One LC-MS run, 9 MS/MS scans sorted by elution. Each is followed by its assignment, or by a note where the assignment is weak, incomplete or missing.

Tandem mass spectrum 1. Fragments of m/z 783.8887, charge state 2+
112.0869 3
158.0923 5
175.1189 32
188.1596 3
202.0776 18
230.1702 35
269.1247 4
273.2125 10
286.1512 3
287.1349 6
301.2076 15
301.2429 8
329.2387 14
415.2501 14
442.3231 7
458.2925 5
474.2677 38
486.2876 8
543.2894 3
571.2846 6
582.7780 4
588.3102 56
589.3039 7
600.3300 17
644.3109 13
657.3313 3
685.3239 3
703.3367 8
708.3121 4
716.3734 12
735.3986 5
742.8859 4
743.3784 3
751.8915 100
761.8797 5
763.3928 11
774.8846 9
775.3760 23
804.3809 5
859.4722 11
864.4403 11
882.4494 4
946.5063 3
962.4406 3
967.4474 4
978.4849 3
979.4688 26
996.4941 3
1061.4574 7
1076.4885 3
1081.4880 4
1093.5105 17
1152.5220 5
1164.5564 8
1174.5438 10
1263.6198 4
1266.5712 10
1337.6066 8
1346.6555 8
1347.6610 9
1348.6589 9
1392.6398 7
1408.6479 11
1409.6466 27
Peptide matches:
1. [+229.1629]-ANANYTN[+0.9840]NAVER (confidence 95%)
Monoisotopic mass: 1565.7637 Da; Error: -0.5 ppm; Backbone bonds with an ion: 11 of 11
Peak assignments:
* 175.12 = y1
* 474.27 = y4
* 588.31 = y5
* 703.34 = y6
* 804.38 = y7
* 967.45 = y8
* 1081.49 = y9
* 1152.52 = y10
* 1266.57 = y11
* 301.21 = b1
* 415.25 = b2
* 486.29 = b3
* 600.33 = b4
* 763.39 = b5
* 864.44 = b6
* 979.47 = b7
* 1093.51 = b8
* 1164.56 = b9
* 1263.62 = b10
* 158.09 = y1-NH3
* 286.15 = y2-H2O
* 287.13 = y2-NH3
* 571.28 = y5-NH3
* 685.32 = y6-H2O
* 962.44 = b7-NH3
* 1076.49 = b8-NH3
* 273.21 = a1
* 458.29 = a3
* 735.40 = a5
* 774.88 = parent-H2O++
* 775.38 = parent-NH3++
* 112.09 = Imm-R-NH3
* 230.17 = cleaved tag

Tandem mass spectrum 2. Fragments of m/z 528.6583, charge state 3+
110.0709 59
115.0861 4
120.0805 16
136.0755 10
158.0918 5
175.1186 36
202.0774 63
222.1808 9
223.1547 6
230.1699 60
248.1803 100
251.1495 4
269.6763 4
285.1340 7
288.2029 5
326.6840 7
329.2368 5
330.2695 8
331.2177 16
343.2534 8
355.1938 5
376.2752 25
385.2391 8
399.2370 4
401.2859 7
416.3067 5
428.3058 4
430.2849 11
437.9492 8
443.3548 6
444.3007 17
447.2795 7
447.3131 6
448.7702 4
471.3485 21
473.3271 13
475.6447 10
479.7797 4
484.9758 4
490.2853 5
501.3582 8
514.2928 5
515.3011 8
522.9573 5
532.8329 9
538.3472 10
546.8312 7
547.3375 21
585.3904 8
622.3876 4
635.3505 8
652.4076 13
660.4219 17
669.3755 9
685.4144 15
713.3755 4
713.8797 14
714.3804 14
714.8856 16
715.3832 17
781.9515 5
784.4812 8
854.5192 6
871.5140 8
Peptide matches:
1. K[+229.1629]LNQSVFHIIR (confidence 98%)
Monoisotopic mass: 1582.9510 Da; Error: +1.3 ppm; Backbone bonds with an ion: 9 of 10
Peak assignments:
* 175.12 = y1
* 288.20 = y2
* 401.29 = y3
* 538.35 = y4
* 269.68 = y4++
* 685.41 = y5
* 784.48 = y6
* 871.51 = y7
* 471.35 = b2
* 585.39 = b3
* 158.09 = y1-NH3
* 515.30 = b7-NH3++
* 330.27 = a1
* 443.35 = a2
* 110.07 = Imm-H
* 120.08 = Imm-F
* 230.17 = cleaved tag

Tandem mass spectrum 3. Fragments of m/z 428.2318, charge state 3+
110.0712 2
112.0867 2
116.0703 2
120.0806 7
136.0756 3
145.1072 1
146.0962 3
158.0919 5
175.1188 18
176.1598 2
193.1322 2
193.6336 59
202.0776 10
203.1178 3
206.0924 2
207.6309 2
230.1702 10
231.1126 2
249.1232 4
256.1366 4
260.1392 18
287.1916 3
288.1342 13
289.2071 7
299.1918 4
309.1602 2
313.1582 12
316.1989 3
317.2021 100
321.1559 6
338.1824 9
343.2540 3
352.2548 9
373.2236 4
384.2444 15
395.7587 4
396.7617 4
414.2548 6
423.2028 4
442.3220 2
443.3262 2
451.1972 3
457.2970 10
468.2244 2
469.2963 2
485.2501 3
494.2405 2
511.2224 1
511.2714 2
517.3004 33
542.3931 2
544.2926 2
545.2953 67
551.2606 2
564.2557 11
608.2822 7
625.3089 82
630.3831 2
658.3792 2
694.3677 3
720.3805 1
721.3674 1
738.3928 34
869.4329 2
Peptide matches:
1. [+229.1629]-SPMIGT[-18.0106]FYR (confidence 90%)
Monoisotopic mass: 1281.6743 Da; Error: -0.5 ppm; Backbone bonds with an ion: 7 of 8
Peak assignments:
* 175.12 = y1
* 338.18 = y2
* 485.25 = y3
* 625.31 = y5
* 313.16 = y5++
* 738.39 = y6
* 869.43 = y7
* 317.20 = b1
* 414.25 = b2
* 545.30 = b3
* 658.38 = b4
* 158.09 = y1-NH3
* 321.16 = y2-NH3
* 468.22 = y3-NH3
* 551.26 = y4-NH3
* 608.28 = y5-NH3
* 720.38 = y6-H2O
* 721.37 = y6-NH3
* 289.21 = a1
* 517.30 = a3
* 630.38 = a4
* 203.12 = int T[-18.0106]F-CO
* 231.11 = int T[-18.0106]F
* 288.13 = int GT[-18.0106]F
* 451.20 = int GT[-18.0106]FY
* 112.09 = Imm-R-NH3
* 120.08 = Imm-F
* 136.08 = Imm-Y
* 230.17 = cleaved tag

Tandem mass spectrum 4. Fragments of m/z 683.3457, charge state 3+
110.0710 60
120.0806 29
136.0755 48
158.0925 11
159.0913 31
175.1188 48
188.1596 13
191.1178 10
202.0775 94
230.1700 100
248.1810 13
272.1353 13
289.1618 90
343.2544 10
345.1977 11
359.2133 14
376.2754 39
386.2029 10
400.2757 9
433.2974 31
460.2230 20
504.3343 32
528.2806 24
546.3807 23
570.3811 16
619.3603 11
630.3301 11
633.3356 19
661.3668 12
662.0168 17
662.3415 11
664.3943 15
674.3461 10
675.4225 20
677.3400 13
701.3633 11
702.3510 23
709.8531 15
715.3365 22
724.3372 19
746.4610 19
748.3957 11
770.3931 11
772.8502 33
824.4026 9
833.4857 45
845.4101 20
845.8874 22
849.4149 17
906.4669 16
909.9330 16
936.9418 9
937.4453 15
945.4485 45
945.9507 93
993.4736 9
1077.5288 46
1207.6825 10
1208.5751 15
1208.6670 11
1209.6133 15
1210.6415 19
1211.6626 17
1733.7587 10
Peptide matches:
1. [+229.1629]-EAAEAYEVLSDDQK[+229.1629] with a sodium ion in place of a proton (+21.982 Da); the site is not settled (confidence 60%)
Peak assignments:
* 376.28 = y1
* 504.33 = y2
* 619.36 = y3
* 528.28 = y7++
* 709.85 = y10++
* 845.41 = y13++
* 359.21 = b1
* 630.33 = b4
* 701.36 = b5
* 993.47 = b7
* 677.34 = parent-H2O+++
* 136.08 = Imm-Y
* 230.17 = cleaved tag

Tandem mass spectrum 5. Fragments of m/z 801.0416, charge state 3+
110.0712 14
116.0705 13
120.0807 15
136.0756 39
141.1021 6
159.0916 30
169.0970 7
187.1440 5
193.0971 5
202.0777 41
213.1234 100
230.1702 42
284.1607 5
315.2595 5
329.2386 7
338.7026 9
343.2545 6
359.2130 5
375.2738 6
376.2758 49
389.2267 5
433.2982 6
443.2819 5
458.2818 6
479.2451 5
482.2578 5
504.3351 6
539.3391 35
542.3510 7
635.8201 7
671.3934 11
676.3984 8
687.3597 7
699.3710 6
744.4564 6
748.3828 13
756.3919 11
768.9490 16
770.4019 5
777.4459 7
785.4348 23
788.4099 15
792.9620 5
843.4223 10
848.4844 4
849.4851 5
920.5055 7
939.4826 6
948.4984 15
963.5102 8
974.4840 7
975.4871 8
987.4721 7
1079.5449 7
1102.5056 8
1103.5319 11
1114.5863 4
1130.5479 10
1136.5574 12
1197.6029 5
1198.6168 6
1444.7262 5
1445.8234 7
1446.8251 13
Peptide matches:
1. [+229.1629]-VNVENYMGYN[+0.9840]GSSGC[+57.0215]YK[+229.1629] (confidence 90%)
Monoisotopic mass: 2400.1132 Da; Error: -4.2 ppm; Backbone bonds with an ion: 15 of 16; Source protein: T9SS type A sorting domain-containing protein (EU348_07845, A0A411DL53); Residues: 295-311
Peak assignments:
* 376.28 = y1
* 539.34 = y2
* 699.37 = y3
* 756.39 = y4
* 843.42 = y5
* 987.47 = y7
* 1102.51 = y8
* 329.24 = b1
* 443.28 = b2
* 542.35 = b3
* 671.39 = b4
* 785.43 = b5
* 948.50 = b6
* 1079.54 = b7
* 1136.56 = b8
* 920.51 = a6
* 136.08 = Imm-Y
* 230.17 = cleaved tag

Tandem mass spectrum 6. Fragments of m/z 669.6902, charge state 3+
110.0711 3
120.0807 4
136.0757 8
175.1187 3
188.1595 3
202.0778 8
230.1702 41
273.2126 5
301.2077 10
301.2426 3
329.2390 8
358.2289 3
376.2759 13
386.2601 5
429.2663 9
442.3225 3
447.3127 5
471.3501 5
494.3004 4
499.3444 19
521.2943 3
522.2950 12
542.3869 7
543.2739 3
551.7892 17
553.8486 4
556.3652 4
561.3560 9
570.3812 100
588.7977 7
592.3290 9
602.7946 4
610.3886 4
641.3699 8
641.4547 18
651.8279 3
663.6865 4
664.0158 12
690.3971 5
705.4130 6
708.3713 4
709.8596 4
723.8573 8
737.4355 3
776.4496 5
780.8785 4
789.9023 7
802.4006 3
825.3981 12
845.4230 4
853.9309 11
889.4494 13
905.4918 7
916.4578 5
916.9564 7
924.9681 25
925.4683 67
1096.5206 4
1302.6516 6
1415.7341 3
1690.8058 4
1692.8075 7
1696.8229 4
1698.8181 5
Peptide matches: not identified

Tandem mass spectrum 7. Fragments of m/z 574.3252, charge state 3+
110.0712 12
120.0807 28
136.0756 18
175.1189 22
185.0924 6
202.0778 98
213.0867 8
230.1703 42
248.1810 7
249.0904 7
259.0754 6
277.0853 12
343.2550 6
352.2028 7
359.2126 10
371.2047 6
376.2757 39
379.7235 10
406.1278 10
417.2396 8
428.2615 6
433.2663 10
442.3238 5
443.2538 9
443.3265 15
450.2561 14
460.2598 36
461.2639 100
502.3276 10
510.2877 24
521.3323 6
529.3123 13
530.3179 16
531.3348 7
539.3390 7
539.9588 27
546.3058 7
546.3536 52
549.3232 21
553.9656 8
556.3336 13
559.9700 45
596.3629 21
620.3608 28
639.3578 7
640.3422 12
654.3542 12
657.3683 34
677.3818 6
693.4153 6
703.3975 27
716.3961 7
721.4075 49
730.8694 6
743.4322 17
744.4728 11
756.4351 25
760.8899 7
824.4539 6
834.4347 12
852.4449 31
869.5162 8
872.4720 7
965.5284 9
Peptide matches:
1. [+229.1629]-GYVATMLVQTGT[-18.0106]LR (confidence 70%)
2. [+229.1629]-GYVATMLVQT[-18.0106]GTLR (confidence 15%)
Positional isomers that this scan does not fully resolve.
Peak assignments for the leading candidate:
* 175.12 = y1
* 428.26 = y4
* 529.31 = y5
* 657.37 = y6
* 756.44 = y7
* 869.52 = y8
* 450.26 = b2
* 549.32 = b3
* 620.36 = b4
* 721.41 = b5
* 852.44 = b6
* 965.53 = b7
* 639.36 = y6-H2O
* 640.34 = y6-NH3
* 703.40 = b5-H2O
* 834.43 = b6-H2O
* 521.33 = a3
* 693.42 = a5
* 824.45 = a6
* 136.08 = Imm-Y
* 230.17 = cleaved tag

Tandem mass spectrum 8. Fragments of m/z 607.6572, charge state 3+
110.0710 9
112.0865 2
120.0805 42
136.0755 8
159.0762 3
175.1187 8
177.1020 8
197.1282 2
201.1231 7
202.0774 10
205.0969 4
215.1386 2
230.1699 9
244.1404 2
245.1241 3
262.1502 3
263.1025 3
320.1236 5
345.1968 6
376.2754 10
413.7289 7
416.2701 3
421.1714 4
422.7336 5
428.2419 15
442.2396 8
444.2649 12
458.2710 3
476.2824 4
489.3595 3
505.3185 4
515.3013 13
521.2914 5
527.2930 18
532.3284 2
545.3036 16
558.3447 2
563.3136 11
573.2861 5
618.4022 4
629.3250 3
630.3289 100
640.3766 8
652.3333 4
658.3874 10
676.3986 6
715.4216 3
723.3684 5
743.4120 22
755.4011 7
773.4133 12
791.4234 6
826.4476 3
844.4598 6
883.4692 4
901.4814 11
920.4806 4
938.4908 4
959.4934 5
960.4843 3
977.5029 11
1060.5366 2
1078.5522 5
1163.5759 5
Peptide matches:
1. [+229.1629]-DVADITGFDIS[-18.0106]TISR (confidence 55%)
2. [+229.1629]-DVADITGFDIST[-18.0106]ISR (confidence 30%)
Positional isomers that this scan does not fully resolve.
Peak assignments for the leading candidate:
* 175.12 = y1
* 262.15 = y2
* 476.28 = y4
* 545.30 = y5
* 658.39 = y6
* 773.41 = y7
* 920.48 = y8
* 977.50 = y9
* 1078.55 = y10
* 345.20 = b1
* 444.26 = b2
* 515.30 = b3
* 630.33 = b4
* 743.41 = b5
* 844.46 = b6
* 901.48 = b7
* 1163.58 = b9
* 244.14 = y2-H2O
* 245.12 = y2-NH3
* 458.27 = y4-H2O
* 527.29 = y5-H2O
* 640.38 = y6-H2O
* 755.40 = y7-H2O
* 959.49 = y9-H2O
* 960.48 = y9-NH3
* 1060.54 = y10-H2O
* 826.45 = b6-H2O
* 883.47 = b7-H2O
* 416.27 = a2
* 715.42 = a5
* 159.08 = int TG
* 177.10 = int GF-CO
* 197.13 = int IT-H2O
* 201.12 = int IS
* 205.10 = int GF
* 215.14 = int IT
* 263.10 = int FD
* 320.12 = int GFD
* 421.17 = int TGFD
* 112.09 = Imm-R-NH3
* 120.08 = Imm-F
* 230.17 = cleaved tag

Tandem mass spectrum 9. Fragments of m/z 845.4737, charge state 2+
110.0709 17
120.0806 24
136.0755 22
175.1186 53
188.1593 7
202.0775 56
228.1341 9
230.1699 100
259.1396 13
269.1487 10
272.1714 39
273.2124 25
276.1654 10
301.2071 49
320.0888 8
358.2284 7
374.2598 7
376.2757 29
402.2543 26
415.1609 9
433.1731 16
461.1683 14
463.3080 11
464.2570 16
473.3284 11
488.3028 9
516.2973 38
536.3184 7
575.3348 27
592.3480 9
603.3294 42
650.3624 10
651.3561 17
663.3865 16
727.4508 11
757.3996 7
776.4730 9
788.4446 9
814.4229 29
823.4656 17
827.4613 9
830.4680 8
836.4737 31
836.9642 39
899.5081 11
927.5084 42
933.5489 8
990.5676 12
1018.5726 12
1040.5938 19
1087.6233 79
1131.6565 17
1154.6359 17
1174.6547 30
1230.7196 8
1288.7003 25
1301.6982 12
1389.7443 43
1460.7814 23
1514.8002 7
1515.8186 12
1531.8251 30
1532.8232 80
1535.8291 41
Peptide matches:
1. [+229.1629]-ATNSPGGLINFITR (confidence 99%)
Monoisotopic mass: 1688.9413 Da; Error: -5.0 ppm; Backbone bonds with an ion: 13 of 13; Source protein: TonB-dependent receptor (EU348_06015, A0A411DK81); Residues: 154-167; Peptide ends: one end was not made by the enzyme
Peak assignments:
* 175.12 = y1
* 276.17 = y2
* 536.32 = y4
* 650.36 = y5
* 933.55 = y8
* 990.57 = y9
* 1087.62 = y10
* 1174.65 = y11
* 1288.70 = y12
* 1389.74 = y13
* 301.21 = b1
* 402.25 = b2
* 516.30 = b3
* 603.33 = b4
* 757.40 = b6
* 814.42 = b7
* 927.51 = b8
* 1040.59 = b9
* 1154.64 = b10
* 1301.70 = b11
* 259.14 = y2-NH3
* 273.21 = a1
* 374.26 = a2
* 488.30 = a3
* 575.33 = a4
* 899.51 = a8
* 836.47 = parent-H2O++
* 836.96 = parent-NH3++
* 228.13 = int IN
* 120.08 = Imm-F
* 230.17 = cleaved tag

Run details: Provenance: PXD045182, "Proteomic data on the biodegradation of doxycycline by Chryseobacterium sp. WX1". Taxonomy: Chryseobacterium sp. P567. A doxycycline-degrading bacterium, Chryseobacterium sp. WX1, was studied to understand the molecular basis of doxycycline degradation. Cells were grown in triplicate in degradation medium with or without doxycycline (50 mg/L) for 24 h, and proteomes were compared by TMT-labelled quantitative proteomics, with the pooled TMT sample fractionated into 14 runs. Conditions of this sample: strain: WX1; material: cells; time: 24 h; medium: doxycycline degradation medium. The protease here was trypsin. For these measurements the instrument was Orbitrap Exploris 480 and fragmentation was done by HCD.